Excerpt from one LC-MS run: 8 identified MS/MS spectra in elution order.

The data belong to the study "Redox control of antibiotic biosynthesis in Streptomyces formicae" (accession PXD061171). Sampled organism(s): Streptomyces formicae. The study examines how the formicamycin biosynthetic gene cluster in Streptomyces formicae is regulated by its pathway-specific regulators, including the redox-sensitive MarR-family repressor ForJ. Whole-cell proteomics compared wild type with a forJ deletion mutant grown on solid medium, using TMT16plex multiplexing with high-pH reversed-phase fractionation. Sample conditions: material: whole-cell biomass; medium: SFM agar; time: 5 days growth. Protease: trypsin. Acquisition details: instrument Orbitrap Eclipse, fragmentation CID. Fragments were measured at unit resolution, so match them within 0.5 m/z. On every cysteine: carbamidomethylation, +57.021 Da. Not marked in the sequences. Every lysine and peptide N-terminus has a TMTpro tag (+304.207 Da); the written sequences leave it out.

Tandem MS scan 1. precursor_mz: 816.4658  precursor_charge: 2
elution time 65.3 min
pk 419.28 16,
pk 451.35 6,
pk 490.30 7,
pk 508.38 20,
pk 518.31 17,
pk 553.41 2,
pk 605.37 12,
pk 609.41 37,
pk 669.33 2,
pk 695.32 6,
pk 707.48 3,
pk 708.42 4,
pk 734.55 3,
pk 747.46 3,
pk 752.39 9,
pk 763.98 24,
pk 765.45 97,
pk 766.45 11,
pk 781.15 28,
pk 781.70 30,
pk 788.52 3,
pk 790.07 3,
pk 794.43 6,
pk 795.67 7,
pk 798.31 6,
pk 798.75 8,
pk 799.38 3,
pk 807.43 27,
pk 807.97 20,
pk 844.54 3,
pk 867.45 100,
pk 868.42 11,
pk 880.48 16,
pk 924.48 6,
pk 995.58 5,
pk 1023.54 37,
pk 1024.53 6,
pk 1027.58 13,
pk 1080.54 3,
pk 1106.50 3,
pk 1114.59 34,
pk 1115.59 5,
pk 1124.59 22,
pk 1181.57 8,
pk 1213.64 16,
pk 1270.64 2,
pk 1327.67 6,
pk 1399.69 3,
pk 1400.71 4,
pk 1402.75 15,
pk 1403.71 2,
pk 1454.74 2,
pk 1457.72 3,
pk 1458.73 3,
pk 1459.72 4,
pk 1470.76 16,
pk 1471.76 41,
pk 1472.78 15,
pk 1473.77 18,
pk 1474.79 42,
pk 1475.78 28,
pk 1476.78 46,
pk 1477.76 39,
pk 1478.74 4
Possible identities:
- NVSFDGVTGK: high
Molecular formula: C60[13C]14H120N14[15N]4O22
Mass error: -0.3 ppm
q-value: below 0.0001
Protein: Branched-chain amino acid ABC transporter, amino acid-binding protein (KY5_1964, A0A291Q5U5)
Protein positions: 369-378
Organism: Streptomyces formicae
Precursor neutral mass: 1630.917 Da
Order not fixed by the main ion series: none
Identified fragments:
| m/z | ion |
|---|---|
| 419.28 | b1 |
| 451.35 | y1 |
| 508.38 | y2 |
| 518.31 | b2 |
| 605.37 | b3 |
| 609.41 | y3 |
| 708.42 | y4 |
| 734.55 | b4-H2O |
| 747.46 | y5-H2O |
| 752.39 | b4 |
| 765.45 | y5 |
| 766.45 | y5 13C |
| 807.43 | p-H2O++ |
| 867.45 | b5 |
| 868.42 | b5 13C |
| 880.48 | y6 |
| 924.48 | b6 |
| 995.58 | a7 |
| 1023.54 | b7 |
| 1024.53 | b7 13C |
| 1027.58 | y7 |
| 1106.50 | b8-H2O |
| 1114.59 | y8 |
| 1115.59 | y8 13C |
| 1124.59 | b8 |
| 1181.57 | b9 |
| 1213.64 | y9 |

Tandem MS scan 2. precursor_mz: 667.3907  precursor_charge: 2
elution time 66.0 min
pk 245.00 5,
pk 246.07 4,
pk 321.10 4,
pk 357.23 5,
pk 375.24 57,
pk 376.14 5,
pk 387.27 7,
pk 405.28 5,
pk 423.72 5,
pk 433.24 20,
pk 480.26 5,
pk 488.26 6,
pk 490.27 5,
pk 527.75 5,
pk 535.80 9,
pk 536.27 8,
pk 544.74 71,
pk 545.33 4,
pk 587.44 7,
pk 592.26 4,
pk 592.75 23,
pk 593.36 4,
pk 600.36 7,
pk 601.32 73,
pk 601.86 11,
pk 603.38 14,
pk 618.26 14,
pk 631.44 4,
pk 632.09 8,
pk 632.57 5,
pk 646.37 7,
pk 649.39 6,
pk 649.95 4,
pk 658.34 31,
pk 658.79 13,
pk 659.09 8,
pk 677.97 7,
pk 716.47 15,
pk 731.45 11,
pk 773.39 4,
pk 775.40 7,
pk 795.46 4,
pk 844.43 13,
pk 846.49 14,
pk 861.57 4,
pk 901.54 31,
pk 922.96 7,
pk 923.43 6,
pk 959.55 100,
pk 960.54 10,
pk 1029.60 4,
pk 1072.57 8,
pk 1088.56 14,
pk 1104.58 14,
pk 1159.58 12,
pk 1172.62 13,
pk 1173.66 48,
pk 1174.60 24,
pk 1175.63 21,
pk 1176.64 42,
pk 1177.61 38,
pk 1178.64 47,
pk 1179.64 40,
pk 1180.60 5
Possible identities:
- QGLLGADLSR: high
Molecular formula: C51[13C]7H101N15[15N]2O18
Mass error: -1.3 ppm
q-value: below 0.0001
Protein: Tricorn protease homolog (KY5_2665c, A0A291Q885)
Protein positions: 761-770
Organism: Streptomyces formicae
Precursor neutral mass: 1332.767 Da
Order not fixed by the main ion series: A6-D7
Identified fragments:
| m/z | ion |
|---|---|
| 375.24 | y3 |
| 376.14 | y3 13C |
| 405.28 | a1 |
| 433.24 | b1 |
| 600.36 | y6-H2O |
| 601.32 | y6-NH3 |
| 603.38 | b3 |
| 618.26 | y6 |
| 658.34 | p-H2O++ |
| 716.47 | b4 |
| 731.45 | y7 |
| 773.39 | b5 |
| 844.43 | y8 |
| 901.54 | y9 |
| 959.55 | b7 |
| 960.54 | b7 13C |
| 1072.57 | b8 |
| 1159.58 | b9 |

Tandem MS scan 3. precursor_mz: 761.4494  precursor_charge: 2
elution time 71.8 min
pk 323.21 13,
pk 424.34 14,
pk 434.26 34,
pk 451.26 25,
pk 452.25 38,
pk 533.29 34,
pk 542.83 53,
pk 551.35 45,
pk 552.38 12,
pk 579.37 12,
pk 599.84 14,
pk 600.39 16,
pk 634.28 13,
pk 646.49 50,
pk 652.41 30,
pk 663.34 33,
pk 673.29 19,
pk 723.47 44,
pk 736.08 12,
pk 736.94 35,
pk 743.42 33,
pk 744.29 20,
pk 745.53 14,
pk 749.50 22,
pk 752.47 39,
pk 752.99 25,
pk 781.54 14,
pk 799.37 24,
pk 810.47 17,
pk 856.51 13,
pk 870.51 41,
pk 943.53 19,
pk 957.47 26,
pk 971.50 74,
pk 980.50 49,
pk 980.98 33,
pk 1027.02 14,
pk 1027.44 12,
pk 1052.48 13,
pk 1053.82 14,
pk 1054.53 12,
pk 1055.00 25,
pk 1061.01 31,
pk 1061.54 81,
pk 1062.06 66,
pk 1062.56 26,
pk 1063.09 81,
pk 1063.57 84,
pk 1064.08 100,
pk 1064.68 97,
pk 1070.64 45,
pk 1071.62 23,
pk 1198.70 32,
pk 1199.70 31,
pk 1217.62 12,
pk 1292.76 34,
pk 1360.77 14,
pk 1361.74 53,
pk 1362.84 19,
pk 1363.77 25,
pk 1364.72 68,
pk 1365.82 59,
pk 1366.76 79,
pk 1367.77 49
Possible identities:
- FVTFGSQK: high
Molecular formula: C59[13C]14H114N12[15N]4O18
Mass error: -0.4 ppm
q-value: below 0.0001
Protein: Cell shape-determining protein MreC (KY5_2724c, A0A291Q7Z6)
Protein positions: 219-226
Organism: Streptomyces formicae
Precursor neutral mass: 1520.884 Da
Order not fixed by the main ion series: none
Identified fragments:
| m/z | ion |
|---|---|
| 424.34 | a1 |
| 451.26 | y1 |
| 452.25 | b1 |
| 533.29 | b2-H2O |
| 551.35 | b2 |
| 552.38 | b2 13C |
| 579.37 | y2 |
| 634.28 | b3-H2O |
| 652.41 | b3 |
| 723.47 | y4 |
| 752.47 | p-H2O++ |
| 781.54 | b4-H2O |
| 799.37 | b4 |
| 856.51 | b5 |
| 870.51 | y5 |
| 943.53 | b6 |
| 971.50 | y6 |
| 1054.53 | b7-NH3 |
| 1070.64 | y7 |
| 1071.62 | b7 |

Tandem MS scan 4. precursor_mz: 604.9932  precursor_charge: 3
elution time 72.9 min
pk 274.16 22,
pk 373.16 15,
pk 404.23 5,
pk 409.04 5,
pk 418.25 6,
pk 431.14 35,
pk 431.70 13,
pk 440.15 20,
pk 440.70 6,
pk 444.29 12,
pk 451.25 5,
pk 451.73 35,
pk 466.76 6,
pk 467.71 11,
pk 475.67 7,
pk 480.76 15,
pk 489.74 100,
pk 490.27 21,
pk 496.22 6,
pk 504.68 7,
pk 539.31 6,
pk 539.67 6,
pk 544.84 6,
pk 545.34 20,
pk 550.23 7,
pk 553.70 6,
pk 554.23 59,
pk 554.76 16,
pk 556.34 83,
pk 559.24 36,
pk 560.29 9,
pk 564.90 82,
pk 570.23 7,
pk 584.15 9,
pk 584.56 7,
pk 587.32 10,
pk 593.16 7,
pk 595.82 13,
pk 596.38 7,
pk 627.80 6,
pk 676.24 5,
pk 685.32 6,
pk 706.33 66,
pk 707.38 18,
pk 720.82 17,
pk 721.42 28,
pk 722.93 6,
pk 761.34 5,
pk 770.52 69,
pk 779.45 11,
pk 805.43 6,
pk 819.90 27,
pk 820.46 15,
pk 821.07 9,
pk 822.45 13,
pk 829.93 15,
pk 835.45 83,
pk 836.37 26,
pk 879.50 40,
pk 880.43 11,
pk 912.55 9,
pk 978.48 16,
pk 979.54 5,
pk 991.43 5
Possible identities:
- VTTDTGVEFDAVVR: high
Molecular formula: C73[13C]7H130N18[15N]2O27
Mass error: -0.7 ppm
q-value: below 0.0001
Precursor neutral mass: 1811.958 Da
Order not fixed by the main ion series: T2-D4
Identified fragments:
| m/z | ion |
|---|---|
| 274.16 | y2 |
| 373.16 | y3 |
| 404.23 | b1 |
| 418.25 | y7++ |
| 444.29 | y4 |
| 467.71 | y8++ |
| 480.76 | b7-H2O++ |
| 489.74 | b7++ |
| 496.22 | y9++ |
| 545.34 | b8-H2O++ |
| 554.23 | b8++ |
| 559.24 | y5 |
| 560.29 | y5 13C |
| 627.80 | b9++ |
| 685.32 | b10++ |
| 706.33 | y6 |
| 707.38 | y6 13C |
| 720.82 | b11++ |
| 721.42 | b4 |
| 761.34 | b12-H2O++ |
| 770.52 | b12++ |
| 819.90 | b13++ |
| 822.45 | b5 |
| 835.45 | y7 |
| 836.37 | y7 13C |
| 879.50 | b6 |
| 880.43 | b6 13C |
| 978.48 | b7 |
| 979.54 | b7 13C |
| 991.43 | y9 |

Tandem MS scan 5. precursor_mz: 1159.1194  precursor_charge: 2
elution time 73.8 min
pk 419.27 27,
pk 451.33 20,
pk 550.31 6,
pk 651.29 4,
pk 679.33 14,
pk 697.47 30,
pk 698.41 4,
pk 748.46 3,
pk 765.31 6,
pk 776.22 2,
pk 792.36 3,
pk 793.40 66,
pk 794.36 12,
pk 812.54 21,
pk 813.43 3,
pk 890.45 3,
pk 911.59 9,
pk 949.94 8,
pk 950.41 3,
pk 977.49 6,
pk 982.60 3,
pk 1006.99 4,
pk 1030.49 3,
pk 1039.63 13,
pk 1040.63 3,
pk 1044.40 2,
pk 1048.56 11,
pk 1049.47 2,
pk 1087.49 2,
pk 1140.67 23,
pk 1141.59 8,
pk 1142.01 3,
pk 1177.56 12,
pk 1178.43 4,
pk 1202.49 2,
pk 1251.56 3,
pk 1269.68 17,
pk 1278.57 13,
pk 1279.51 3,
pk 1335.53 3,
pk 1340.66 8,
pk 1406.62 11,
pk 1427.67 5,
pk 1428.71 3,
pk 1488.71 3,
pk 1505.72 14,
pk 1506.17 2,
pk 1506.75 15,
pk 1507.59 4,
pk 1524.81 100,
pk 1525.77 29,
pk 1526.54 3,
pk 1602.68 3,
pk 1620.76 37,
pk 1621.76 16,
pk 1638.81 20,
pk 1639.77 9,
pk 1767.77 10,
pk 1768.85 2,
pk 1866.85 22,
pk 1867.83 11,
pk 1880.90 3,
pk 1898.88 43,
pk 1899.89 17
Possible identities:
- NPYNPSAETGAVDFVK: high
Molecular formula: C92[13C]14H163N21[15N]4O32
Mass error: -0.2 ppm
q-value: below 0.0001
Protein: Outer membrane stress sensor protease DegS (KY5_2774, A0A291Q840)
Protein positions: 171-186
Organism: Streptomyces formicae
Precursor neutral mass: 2316.224 Da
Order not fixed by the main ion series: P2-Y3
Identified fragments:
| m/z | ion |
|---|---|
| 419.27 | b1 |
| 451.33 | y1 |
| 550.31 | y2 |
| 651.29 | a3 |
| 679.33 | b3 |
| 697.47 | y3 |
| 698.41 | y3 13C |
| 765.31 | a4 |
| 793.40 | b4 |
| 794.36 | b4 13C |
| 812.54 | y4 |
| 813.43 | y4 13C |
| 890.45 | b5 |
| 911.59 | y5 |
| 949.94 | y15++ |
| 977.49 | b6 |
| 982.60 | y6 |
| 1030.49 | b7-H2O |
| 1039.63 | y7 |
| 1040.63 | y7 13C |
| 1048.56 | b7 |
| 1049.47 | b7 13C |
| 1140.67 | y8 |
| 1141.59 | y8 13C |
| 1177.56 | b8 |
| 1178.43 | b8 13C |
| 1269.68 | y9 |
| 1278.57 | b9 |
| 1279.51 | b9 13C |
| 1335.53 | b10 |
| 1340.66 | y10 |
| 1406.62 | b11 |
| 1427.67 | y11 |
| 1428.71 | y11 13C |
| 1488.71 | b12-NH3 |
| 1505.72 | b12 |
| 1506.75 | y12-H2O |
| 1507.59 | y12-H2O 13C |
| 1524.81 | y12 |
| 1525.77 | y12 13C |
| 1602.68 | b13-H2O |
| 1620.76 | b13 |
| 1621.76 | b13 13C |
| 1638.81 | y13 |
| 1639.77 | y13 13C |
| 1767.77 | b14 |
| 1768.85 | b14 13C |
| 1866.85 | b15 |
| 1867.83 | b15 13C |
| 1880.90 | y15-H2O |
| 1898.88 | y15 |
| 1899.89 | y15 13C |

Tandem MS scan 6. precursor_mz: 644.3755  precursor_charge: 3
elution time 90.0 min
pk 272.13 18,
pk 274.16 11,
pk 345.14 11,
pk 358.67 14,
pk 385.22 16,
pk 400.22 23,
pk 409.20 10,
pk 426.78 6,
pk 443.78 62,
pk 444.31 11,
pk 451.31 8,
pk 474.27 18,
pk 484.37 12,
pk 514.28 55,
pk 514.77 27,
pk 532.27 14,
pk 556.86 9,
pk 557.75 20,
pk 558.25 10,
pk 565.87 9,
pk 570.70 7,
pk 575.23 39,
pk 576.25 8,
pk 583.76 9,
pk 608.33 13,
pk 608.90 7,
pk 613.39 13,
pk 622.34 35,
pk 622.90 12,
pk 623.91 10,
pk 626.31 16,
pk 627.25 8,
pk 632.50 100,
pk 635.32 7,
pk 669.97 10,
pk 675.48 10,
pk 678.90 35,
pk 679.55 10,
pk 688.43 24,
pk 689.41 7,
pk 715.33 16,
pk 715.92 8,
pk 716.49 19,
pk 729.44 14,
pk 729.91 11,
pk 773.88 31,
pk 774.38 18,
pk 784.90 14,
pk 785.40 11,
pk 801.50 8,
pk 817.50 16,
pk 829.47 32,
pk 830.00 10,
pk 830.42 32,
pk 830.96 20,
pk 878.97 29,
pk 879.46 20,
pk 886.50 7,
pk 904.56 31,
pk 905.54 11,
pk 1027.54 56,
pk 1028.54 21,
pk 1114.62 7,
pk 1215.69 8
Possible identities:
- LNLATSPEILTEAVR: high
Molecular formula: C79[13C]7H148N20[15N]2O27
Mass error: -0.7 ppm
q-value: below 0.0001
Protein: cysteine-S-conjugate beta-lyase (KY5_7927c, A0A291QNB3)
Protein positions: 373-387
Organism: Streptomyces formicae
Precursor neutral mass: 1930.105 Da
Order not fixed by the main ion series: L1-N2, L3-A4, P7-E8
Identified fragments:
| m/z | ion |
|---|---|
| 274.16 | y2 |
| 345.14 | y3 |
| 474.27 | y4 |
| 514.28 | y9++ |
| 532.27 | b2 |
| 556.86 | b8-H2O++ |
| 557.75 | y10++ |
| 565.87 | b8++ |
| 575.23 | y5 |
| 576.25 | y5 13C |
| 608.33 | y11++ |
| 613.39 | b9-H2O++ |
| 622.34 | b9++ |
| 669.97 | b10-H2O++ |
| 678.90 | b10++ |
| 688.43 | y6 |
| 689.41 | y6 13C |
| 716.49 | b4 |
| 729.44 | b11++ |
| 801.50 | y7 |
| 817.50 | b5 |
| 829.47 | b13++ |
| 878.97 | b14++ |
| 886.50 | b6-H2O |
| 904.56 | b6 |
| 905.54 | b6 13C |
| 1027.54 | y9 |
| 1028.54 | y9 13C |
| 1114.62 | y10 |
| 1215.69 | y11 |

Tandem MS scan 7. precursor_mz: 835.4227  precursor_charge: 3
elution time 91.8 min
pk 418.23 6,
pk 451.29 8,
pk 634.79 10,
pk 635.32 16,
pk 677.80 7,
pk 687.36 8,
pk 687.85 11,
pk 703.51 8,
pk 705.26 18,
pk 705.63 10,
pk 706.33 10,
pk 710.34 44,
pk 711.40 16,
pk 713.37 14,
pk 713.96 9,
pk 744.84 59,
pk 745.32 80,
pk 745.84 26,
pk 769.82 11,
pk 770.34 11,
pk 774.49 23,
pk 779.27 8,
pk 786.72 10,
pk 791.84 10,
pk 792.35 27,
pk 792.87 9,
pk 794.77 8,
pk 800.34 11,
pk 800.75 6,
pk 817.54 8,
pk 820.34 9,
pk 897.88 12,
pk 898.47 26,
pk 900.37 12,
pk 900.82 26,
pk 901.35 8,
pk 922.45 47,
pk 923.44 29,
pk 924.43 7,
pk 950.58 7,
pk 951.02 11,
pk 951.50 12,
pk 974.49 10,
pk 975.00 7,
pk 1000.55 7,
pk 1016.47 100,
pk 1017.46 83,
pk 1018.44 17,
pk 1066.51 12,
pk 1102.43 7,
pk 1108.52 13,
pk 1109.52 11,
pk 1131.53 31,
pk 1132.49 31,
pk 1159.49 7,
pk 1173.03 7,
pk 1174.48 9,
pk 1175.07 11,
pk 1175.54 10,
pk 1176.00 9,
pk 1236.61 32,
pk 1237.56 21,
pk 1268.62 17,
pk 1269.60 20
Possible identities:
- LYEPDWQHDPVDFLAAAGR: high
Molecular formula: C109[13C]7H167N27[15N]2O33
Mass error: +0.2 ppm
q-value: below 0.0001
Protein: Enhanced serine sensitivity protein SseB (KY5_5627, A0A291QGT4)
Protein positions: 154-172
Organism: Streptomyces formicae
Precursor neutral mass: 2503.246 Da
Order not fixed by the main ion series: Y2-E3, P4-D5, P10-V11, F13-A15, A16-R19
Identified fragments:
| m/z | ion |
|---|---|
| 418.23 | b1 |
| 634.79 | y12++ |
| 705.26 | y7 |
| 710.34 | b3 |
| 711.40 | b3 13C |
| 745.32 | b9++ |
| 792.35 | y14++ |
| 820.34 | y8 |
| 897.88 | y16++ |
| 900.37 | b12++ |
| 922.45 | b5 |
| 923.44 | b5 13C |
| 1016.47 | y10 |
| 1017.46 | y10 13C |
| 1066.51 | b15++ |
| 1108.52 | b6 |
| 1109.52 | b6 13C |
| 1131.53 | y11 |
| 1236.61 | b7 |
| 1237.56 | b7 13C |
| 1268.62 | y12 |

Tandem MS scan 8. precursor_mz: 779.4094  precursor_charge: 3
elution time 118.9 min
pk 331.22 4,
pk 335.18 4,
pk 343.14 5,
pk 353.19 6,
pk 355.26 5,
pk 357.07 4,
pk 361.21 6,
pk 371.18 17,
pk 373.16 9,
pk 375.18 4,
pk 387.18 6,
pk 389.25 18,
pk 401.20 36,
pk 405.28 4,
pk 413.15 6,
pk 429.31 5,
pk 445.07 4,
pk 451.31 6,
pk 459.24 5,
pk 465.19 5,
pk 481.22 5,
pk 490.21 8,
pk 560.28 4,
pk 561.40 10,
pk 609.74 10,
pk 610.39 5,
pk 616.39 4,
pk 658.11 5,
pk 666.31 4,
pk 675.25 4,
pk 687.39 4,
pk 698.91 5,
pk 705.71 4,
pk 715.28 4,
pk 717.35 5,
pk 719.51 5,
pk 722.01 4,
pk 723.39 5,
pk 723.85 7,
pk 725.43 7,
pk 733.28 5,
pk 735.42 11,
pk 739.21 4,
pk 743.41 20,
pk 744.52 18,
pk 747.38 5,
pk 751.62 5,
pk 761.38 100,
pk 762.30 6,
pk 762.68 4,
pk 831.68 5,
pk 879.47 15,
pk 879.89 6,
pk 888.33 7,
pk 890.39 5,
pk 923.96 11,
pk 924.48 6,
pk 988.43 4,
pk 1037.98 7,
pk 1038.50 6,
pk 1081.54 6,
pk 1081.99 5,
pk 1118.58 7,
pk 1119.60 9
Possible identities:
- VVIDSEDGVDLDTIAEVSR: fairly high
Molecular formula: C93[13C]7H167N23[15N]2O38
Mass error: -0.7 ppm
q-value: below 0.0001
Protein: Ribosome maturation factor RimP (rimP, A0A291QH75)
Protein positions: 40-58
Organism: Streptomyces formicae
Precursor neutral mass: 2335.206 Da
Order not fixed by the main ion series: V1-I3, D4-G8, D10-L11, D12-I14, V17-R19
Identified fragments:
| m/z | ion |
|---|---|
| 361.21 | y3 |
| 490.21 | y4 |
| 561.40 | y5 |
| 609.74 | y11++ or b9++ |
| 616.39 | b3 |
| 879.47 | b14-H2O++ |
| 890.39 | y8 |
| 923.96 | b15++ |
| 1118.58 | y10 |
| 1119.60 | b8 |